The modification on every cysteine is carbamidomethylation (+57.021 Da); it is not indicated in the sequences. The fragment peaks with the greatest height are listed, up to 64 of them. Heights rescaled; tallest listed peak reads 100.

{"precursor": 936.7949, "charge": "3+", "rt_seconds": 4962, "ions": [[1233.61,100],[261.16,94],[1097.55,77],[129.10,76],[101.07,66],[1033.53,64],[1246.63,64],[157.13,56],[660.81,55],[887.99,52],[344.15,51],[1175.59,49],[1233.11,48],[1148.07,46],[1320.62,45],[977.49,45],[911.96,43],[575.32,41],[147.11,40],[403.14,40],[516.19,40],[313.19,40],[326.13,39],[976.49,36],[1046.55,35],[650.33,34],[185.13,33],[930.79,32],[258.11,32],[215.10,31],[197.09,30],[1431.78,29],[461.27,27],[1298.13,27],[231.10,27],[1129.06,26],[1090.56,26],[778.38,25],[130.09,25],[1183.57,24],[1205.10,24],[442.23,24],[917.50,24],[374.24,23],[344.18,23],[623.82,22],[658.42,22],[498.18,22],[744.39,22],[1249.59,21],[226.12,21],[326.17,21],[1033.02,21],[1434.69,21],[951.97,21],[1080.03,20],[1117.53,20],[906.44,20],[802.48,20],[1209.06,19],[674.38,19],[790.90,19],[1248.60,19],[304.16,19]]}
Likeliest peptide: ALQEAHQQALDDLQ(deam)AEEDKVNSLNK, likely, 75%; else ALQEAHQQALDDLQAEEDKVNSLNK picked at isotope +1, unlikely, 25%
Source protein: Myosin-3 (MYH3, P11055)
Residues: 999-1023
Peak assignments, assuming the first:
147.11 → y1
261.16 → y2
374.24 → y3
461.27 → y4
575.32 → y5
674.38 → y6
802.48 → y7
917.50 → y8
1046.55 → y9
1175.59 → y10
1246.63 → y11
623.82 → y11++
951.97 → y17++
1080.03 → y19++
1248.60 → y22++
185.13 → b2
313.19 → b3
442.23 → b4
650.33 → b6
778.38 → b7
906.44 → b8
977.49 → b9
1090.56 → b10
1320.62 → b12
660.81 → b12++
1117.53 → b20++
129.10 → y1-H2O
130.09 → y1-NH3
1209.06 → b22-H2O++
157.13 → a2
930.79 → precursor-H2O+++
258.11 → internal QE
344.15 → internal LDD
101.07 → imm(Q)

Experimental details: Derived from Homo sapiens. Sample details: method: strong cation exchange fractionation; extract: strong cation exchange peptide fraction; fraction: SCX fraction 4. The sample was digested using trypsin. Fragmented using HCD.